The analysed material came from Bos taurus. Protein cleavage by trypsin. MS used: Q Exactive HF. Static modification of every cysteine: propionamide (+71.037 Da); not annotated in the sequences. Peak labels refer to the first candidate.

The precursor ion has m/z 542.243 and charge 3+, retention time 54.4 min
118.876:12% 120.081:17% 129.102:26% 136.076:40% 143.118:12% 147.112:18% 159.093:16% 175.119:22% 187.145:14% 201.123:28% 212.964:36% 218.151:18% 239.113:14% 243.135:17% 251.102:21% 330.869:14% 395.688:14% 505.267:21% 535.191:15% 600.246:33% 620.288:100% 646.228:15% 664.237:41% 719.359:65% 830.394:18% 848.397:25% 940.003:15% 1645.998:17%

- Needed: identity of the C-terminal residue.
  Lysine, symbol K.

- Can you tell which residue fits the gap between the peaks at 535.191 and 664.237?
  The spacing of 129.046 matches glutamate (E), whose residue mass is 129.043.

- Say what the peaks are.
  y(1)-H2O+: 129.102
y(1)+: 147.112
Imm-W: 159.093
y(2)-NH3+: 201.123
y(2)+: 218.151
internal EL: 243.135
y(5)+: 505.267
b(5)+: 535.191
y(6)+: 620.288
b(6)-H2O+: 646.228
b(6)+: 664.237
y(7)+: 719.359
y(8)-H2O+: 830.394
y(8)+: 848.397

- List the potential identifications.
  * M[+15.9949]SGGWELEVN[+0.9840]GTEAK, 95%

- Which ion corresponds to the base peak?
  The peak at m/z 620.288 is the ion y(6)+, which here means the last 6 residues (NGTEAK), charge 1+.

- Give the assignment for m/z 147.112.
  m/z: 147.112 | Ion: y(1)+ | Description: the last residue (K), charge 1+